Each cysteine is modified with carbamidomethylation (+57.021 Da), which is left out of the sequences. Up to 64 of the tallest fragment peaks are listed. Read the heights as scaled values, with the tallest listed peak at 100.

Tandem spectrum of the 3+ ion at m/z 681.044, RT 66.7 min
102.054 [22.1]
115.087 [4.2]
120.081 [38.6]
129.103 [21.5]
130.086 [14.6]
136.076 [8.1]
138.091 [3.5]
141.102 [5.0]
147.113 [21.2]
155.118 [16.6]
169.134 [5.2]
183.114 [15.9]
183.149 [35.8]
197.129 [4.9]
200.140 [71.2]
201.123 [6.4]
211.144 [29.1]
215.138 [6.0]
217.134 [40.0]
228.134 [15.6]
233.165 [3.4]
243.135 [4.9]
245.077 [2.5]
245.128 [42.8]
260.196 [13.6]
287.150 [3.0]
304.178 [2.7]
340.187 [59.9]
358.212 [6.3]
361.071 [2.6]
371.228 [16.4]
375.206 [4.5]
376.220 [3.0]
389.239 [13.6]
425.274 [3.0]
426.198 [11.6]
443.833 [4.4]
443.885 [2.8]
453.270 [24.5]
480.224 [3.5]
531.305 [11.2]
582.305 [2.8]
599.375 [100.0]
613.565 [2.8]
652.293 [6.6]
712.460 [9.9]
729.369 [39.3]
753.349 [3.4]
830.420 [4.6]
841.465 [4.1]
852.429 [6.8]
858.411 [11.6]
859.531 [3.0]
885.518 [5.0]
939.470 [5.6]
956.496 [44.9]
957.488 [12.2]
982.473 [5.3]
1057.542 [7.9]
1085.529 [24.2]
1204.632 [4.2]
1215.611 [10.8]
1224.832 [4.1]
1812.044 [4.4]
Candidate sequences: {"NLFRPVNDEPFIPIELK": "99%"}
Modified residues: none
Calculated mass: 2040.1044 Da
Intensity explained: 79%
Backbone bonds with an ion: 12 of 16
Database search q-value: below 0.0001
Residues the ladder does not order: N1-L2, P5-N7, P13-I14
Annotation: 147.11 y1 +K; 260.20 y2 +L; 389.24 y3 +E; 599.38 y5 +PI; 712.46 y6 +I; 859.53 y7 +F; 228.13 b2 +NL; 375.21 b3 +F; 531.31 b4 +R; 841.47 b7 +PVN; 956.50 b8 +D; 1085.53 b9 +E; 129.10 y1-H2O; 130.09 y1-NH3; 371.23 y3-H2O; 939.47 b8-NH3; 200.14 a2; 1057.54 a9; 169.13 int PV-CO; 183.15 int IP-CO; 197.13 int PV; 211.14 int IP; 215.14 int IE-CO; 217.13 int PF-CO; 243.14 int IE; 245.08 int DE; 245.13 int PF; 304.18 int FR; 340.19 int PIE; 358.21 int PFI; 426.20 int PVND; 453.27 int IPIE; 652.29 int PVNDEP; 102.05 imm. E; 120.08 imm. F

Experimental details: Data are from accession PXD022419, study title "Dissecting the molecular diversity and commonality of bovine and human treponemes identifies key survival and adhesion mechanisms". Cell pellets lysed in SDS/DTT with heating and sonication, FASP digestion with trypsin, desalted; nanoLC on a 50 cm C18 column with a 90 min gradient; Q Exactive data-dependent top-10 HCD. Recorded for this sample: material: cell pellet. Digestion: trypsin. For these measurements the instrument was Q Exactive.